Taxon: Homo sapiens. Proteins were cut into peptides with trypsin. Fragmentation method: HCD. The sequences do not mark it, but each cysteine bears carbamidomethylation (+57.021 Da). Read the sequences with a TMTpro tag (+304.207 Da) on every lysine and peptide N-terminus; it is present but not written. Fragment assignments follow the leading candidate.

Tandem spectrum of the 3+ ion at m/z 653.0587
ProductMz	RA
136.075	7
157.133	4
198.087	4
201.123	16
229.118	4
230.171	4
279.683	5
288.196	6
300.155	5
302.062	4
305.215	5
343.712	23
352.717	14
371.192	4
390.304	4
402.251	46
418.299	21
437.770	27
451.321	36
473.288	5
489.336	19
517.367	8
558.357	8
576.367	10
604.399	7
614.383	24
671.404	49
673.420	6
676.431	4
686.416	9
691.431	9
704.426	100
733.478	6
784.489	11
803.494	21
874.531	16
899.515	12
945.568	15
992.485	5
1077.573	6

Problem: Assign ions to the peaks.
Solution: 136.075 -> imm(Y), 201.123 -> int LD-CO, 229.118 -> int LD, 300.155 -> int ALD, 305.215 -> tag ion, 371.192 -> int AALD, 390.304 -> a1, 418.299 -> b1, 451.321 -> y1, 489.336 -> b2, 558.357 -> b3-H2O, 576.367 -> b3, 614.383 -> y2, 671.404 -> y3, 676.431 -> a4, 686.416 -> b4-H2O, 704.426 -> b4, 784.489 -> y4, 803.494 -> b5, 874.531 -> b6, 899.515 -> y5, 945.568 -> b7

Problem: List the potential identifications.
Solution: IASQVAALDLGYK
Est. probability: 99%